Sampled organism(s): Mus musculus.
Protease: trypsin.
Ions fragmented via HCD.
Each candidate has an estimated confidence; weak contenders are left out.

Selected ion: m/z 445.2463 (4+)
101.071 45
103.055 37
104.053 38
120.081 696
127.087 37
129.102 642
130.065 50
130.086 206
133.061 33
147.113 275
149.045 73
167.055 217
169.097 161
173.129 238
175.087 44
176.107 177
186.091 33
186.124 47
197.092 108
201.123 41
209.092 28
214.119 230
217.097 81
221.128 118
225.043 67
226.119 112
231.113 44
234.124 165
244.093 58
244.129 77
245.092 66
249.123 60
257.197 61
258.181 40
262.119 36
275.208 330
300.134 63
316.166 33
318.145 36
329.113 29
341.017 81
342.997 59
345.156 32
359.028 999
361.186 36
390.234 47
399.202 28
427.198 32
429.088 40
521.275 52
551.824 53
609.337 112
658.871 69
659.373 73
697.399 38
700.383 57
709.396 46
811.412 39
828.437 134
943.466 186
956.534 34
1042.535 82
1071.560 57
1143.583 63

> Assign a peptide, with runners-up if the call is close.
VNFTVDQIRAIMDKK 99%

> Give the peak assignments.
y1 (147.113), y2 (275.208), y3 (390.234), y4 (521.275), y9^2 (551.824), y10^2 (609.337), y11^2 (658.871), y12^2 (709.396), b2 (214.119), b3 (361.186), y1-H2O (129.102), y1-NH3 (130.086), y2-H2O (257.197), y2-NH3 (258.181), y12-H2O^2 (700.383), b2-NH3 (197.092), a2 (186.124), Imm-Q (101.071), Imm-M (104.053), Imm-F (120.081), y11^2 13C (659.373)

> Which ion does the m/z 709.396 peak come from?
You are looking at y12^2 at m/z 709.396, which corresponds to the last 12 residues (TVDQIRAIMDKK), charge 2+.

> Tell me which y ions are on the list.
y1, y2, y3, y4, y9, y10, y11 and y12.

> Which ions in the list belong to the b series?
b2 and b3.